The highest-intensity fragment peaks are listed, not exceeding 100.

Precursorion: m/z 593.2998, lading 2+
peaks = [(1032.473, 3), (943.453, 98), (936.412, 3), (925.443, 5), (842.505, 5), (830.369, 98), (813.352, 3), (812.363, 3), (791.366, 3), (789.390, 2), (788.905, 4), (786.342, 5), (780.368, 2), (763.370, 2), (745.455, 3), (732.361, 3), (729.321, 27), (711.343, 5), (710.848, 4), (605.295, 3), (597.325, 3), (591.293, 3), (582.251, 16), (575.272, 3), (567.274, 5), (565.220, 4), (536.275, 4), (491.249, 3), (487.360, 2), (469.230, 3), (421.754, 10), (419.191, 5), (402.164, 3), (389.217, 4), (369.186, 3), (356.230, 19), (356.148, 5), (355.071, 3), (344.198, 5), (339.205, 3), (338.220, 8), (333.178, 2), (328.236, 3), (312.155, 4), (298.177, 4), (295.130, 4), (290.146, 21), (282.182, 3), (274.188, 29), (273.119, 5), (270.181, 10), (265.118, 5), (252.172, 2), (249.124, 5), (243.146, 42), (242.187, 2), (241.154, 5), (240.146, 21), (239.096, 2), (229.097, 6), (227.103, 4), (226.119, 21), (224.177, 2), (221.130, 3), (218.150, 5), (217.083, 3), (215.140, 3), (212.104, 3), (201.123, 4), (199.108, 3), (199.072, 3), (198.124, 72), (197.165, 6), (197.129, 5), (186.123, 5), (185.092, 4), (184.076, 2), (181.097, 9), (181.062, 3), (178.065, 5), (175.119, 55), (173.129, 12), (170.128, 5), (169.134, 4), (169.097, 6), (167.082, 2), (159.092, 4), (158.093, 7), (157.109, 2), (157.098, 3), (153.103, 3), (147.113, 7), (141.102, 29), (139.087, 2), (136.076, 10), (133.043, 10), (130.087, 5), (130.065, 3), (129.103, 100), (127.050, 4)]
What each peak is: 175.119 y1 | 290.146 y2 | 419.191 y3 | 582.251 y4 | 729.321 y5 | 830.369 y6 | 943.453 y7 | 536.275 y8 2+ | 243.146 b2 | 356.230 b3 | 157.109 y1-H2O | 158.093 y1-NH3 | 273.119 y2-NH3 | 402.164 y3-NH3 | 565.220 y4-NH3 | 812.363 y6-H2O | 925.443 y7-H2O | 226.119 b2-NH3 | 338.220 b3-H2O | 339.205 b3-NH3 | 328.236 a3 | 197.129 internal IT-H2O | 215.140 internal IT | 221.130 internal TF-CO | 242.187 internal KI | 249.124 internal TF | 136.076 Y immonium
Match: [+57.0215]-GKITFYEDR (favoured) / GK[+57.0215]ITFYEDR (outside chance)
Localization is not certain.
Precursor neutral mass: 1184.585 Da

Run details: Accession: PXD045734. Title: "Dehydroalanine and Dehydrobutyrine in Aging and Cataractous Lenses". Source species: Homo sapiens. Sample conditions: material: lens fiber cells; extract: urea-insoluble fraction; lens region: outer nucleus. Cleavage enzyme: trypsin. Peptides were fragmented with HCD and the spectra were recorded on Q Exactive.